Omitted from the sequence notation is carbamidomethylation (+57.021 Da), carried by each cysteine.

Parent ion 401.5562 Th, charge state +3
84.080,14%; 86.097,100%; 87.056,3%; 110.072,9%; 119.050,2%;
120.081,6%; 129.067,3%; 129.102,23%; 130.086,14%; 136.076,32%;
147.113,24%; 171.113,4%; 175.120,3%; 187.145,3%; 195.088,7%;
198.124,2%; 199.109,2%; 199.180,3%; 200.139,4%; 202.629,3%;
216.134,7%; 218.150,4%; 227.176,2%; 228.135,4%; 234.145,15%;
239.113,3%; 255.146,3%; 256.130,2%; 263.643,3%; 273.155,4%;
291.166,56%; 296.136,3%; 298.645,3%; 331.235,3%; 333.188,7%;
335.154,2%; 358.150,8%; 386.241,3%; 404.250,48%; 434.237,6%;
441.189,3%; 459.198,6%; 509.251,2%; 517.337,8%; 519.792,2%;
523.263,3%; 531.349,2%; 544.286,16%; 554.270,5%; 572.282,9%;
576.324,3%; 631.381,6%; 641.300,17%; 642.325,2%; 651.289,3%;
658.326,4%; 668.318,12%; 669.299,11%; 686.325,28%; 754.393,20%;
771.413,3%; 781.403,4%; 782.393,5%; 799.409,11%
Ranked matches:
1. YGHTLNILGSK 99%
PTMs: none | Elemental formula: C54H87N15O16 | Organism: Sordaria macrospora | Order not shown by the fragments: Y1-H3
Peak assignments: immonium K-NH3 84.080; immonium L/I 86.097; immonium N 87.056; immonium H 110.072; y1-H2O 129.102; y1-NH3 130.086; immonium Y 136.076; y1 147.113; internal LG 171.113; internal GH 195.088; internal IL-CO 199.180; internal LN-CO 200.139; y4++ 202.629; y2-H2O 216.134; internal IL 227.176; internal LN 228.135; y2 234.145; internal HT 239.113; y3-H2O 273.155; y3 291.166; internal GHT 296.136; b6-NH3++ 335.154; b3 358.150; y4-H2O 386.241; y4 404.250; b4-H2O 441.189; b4 459.198; y5 517.337; a5 544.286; b5-H2O 554.270; b5 572.282; y6 631.381; a6 658.326; b6-H2O 668.318; b6-NH3 669.299; b6 686.325; a7 771.413; b7-H2O 781.403; b7 799.409

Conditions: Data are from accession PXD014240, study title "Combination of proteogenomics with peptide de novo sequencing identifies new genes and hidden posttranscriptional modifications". Biological source: Sordaria macrospora. Sample details: strain: R19027 (wild type); genotype: wild type; genome: PRJNA391581; material: mycelium; time: 7 days; medium: BMM liquid medium; method: trypsin digestion, pH 8. Digestion enzyme: trypsin.